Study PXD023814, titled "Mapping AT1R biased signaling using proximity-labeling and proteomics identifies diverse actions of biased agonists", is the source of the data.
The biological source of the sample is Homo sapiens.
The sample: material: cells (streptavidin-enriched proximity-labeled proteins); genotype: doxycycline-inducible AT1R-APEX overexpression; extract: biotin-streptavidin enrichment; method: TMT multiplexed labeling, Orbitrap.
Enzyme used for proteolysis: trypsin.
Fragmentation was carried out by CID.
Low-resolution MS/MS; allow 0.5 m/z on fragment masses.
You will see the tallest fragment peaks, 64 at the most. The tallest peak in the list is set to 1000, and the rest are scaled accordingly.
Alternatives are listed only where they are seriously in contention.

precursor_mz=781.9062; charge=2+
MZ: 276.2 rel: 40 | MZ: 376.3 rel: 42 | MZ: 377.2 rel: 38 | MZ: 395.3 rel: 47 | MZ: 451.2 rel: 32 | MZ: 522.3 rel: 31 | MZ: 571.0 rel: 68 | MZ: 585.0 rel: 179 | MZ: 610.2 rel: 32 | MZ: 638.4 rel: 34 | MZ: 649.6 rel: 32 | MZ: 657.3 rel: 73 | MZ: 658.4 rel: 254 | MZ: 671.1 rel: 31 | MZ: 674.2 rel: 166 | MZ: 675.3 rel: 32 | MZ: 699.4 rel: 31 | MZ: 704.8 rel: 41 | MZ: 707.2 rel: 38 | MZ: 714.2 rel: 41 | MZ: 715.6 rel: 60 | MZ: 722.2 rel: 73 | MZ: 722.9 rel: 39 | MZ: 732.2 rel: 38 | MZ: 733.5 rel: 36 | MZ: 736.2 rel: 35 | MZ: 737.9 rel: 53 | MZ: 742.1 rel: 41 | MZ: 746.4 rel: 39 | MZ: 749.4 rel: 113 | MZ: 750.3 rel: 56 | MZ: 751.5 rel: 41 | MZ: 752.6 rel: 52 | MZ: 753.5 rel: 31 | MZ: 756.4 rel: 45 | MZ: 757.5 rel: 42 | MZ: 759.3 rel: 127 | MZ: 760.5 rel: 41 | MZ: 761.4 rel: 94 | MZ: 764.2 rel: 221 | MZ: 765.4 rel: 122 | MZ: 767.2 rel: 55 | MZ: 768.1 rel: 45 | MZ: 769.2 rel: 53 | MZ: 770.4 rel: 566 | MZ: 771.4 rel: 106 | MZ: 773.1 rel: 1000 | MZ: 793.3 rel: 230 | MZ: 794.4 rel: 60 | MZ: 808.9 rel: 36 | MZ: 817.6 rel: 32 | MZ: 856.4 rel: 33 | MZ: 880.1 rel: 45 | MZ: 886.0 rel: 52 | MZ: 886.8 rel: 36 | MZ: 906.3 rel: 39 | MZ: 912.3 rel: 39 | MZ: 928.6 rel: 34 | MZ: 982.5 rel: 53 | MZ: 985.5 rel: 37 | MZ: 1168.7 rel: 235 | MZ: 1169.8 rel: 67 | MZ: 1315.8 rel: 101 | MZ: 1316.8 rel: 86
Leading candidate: (tmt)-LANELPDWFQT (confidence 0.99)
Mods: a TMT 6/10/11-plex tag on the N-terminus
Formula: C70[13C]4H108N15[15N]O21
Monoisotopic mass: 1561.7979 Da
Error: -0.1 ppm
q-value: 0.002
Observed mass: 1561.798 Da
Fragment ions:
y3	395.3
b4	657.3
b5	770.4
b5 isotope	771.4
precursor-H2O++	773.1
y6	793.3
y6 isotope	794.4
y7	906.3
b7	982.5
b8	1168.7
b8 isotope	1169.8
b9	1315.8
b9 isotope	1316.8